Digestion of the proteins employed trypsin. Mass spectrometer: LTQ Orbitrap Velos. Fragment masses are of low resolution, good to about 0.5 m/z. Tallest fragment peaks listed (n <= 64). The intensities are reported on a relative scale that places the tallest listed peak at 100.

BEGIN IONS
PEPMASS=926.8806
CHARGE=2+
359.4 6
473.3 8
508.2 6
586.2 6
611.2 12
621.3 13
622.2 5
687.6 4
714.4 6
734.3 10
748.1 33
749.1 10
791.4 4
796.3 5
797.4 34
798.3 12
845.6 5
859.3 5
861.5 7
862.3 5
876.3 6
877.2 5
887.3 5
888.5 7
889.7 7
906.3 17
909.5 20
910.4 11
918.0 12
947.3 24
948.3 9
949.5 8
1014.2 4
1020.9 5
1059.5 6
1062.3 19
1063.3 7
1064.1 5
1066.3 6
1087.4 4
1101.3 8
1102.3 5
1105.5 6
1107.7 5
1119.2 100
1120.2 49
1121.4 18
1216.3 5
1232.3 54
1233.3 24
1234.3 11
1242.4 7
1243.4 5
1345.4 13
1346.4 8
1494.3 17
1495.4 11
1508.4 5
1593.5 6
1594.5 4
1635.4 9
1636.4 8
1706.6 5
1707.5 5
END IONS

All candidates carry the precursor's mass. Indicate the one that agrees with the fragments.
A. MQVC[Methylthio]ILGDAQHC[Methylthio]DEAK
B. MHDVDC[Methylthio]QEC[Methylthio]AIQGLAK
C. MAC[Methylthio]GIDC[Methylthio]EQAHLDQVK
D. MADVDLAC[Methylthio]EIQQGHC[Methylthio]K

Choice A, MQVC[Methylthio]ILGDAQHC[Methylthio]DEAK. The matched b and y ions number 22 for A, 3 for B, 3 for C and 4 for D.

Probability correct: 0.99
Peak labels:
ion	m/z
y5	611.2
y6	748.1
y7	876.3
y8	947.3
y9	1062.3
y10	1119.2
y11	1232.3
y12	1345.4
y13	1494.3
y14	1593.5
y14^2	797.4
y15^2	861.5
b4	508.2
b5	621.3
b6	734.3
b7	791.4
b8	906.3
b10	1105.5
b11	1242.4
b14	1635.4
b15	1706.6
y7-NH3	859.3
y10-H2O	1101.3
b10-H2O	1087.4
p-H2O^2	918.0
b5 isotope	622.2
y6 isotope	749.1
y8 isotope	948.3
y9 isotope	1063.3
y10 isotope	1120.2
y11 isotope	1233.3
b11 isotope	1243.4
y12 isotope	1346.4
y13 isotope	1495.4
y14 isotope	1594.5
b14 isotope	1636.4
b15 isotope	1707.5